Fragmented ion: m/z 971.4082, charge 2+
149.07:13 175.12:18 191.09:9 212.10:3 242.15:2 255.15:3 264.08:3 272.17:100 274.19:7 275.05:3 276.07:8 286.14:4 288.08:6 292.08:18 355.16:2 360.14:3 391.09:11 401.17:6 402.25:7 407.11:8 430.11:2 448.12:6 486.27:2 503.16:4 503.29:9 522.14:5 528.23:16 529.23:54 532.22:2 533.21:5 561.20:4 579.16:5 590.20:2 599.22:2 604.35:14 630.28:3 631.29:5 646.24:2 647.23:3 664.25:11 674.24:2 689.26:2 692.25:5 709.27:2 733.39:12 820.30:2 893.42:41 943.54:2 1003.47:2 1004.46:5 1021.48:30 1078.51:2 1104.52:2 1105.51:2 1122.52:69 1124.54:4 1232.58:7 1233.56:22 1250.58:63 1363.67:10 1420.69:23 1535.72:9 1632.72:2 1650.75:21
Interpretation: MC[Carbamidomethyl]DDGLQTQC[Carbamidomethyl]ETTQVR (confidence 0.99)
Backbone bonds with an ion: 14 of 15 | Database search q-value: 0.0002 | From protein: Formaldehyde dismutase (fdm1, A0ABY3YVS7) | Protein positions: 95-110 | Precursor neutral mass: 1940.802 Da | Stretches of unproven order: M1-C2
Matched peaks:
ion	m/z
y1	175.12
LQ internal	242.15
a2	264.08
y2	274.19
C[Carbamidomethyl]D internal	276.07
DGL internal	286.14
DDG internal	288.08
b2	292.08
C[Carbamidomethyl]DD internal	391.09
DDGL internal	401.17
y3	402.25
b3	407.11
C[Carbamidomethyl]DDG internal	448.12
y4-17	486.27
y4	503.29
b4	522.14
b5	579.16
y5	604.35
a6	664.25
b6-18	674.24
b6	692.25
y6	733.39
b7	820.30
y7	893.42
y8-18	1003.47
y8-17	1004.46
y8	1021.48
y9-18	1104.52
y9-17	1105.51
y9	1122.52
y10-18	1232.58
y10-17	1233.56
y10	1250.58
y11	1363.67
y12	1420.69
y13	1535.72
y14-18	1632.72
y14	1650.75

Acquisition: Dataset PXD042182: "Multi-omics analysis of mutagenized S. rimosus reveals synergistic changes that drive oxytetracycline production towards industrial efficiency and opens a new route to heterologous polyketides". In terms of species, the sample is from Streptomyces rimosus subsp. rimosus. Sample details: material: cells. Cleavage enzyme: trypsin. Instrument of acquisition: Q Exactive HF. Note that fragments of known charge are reported as if singly charged.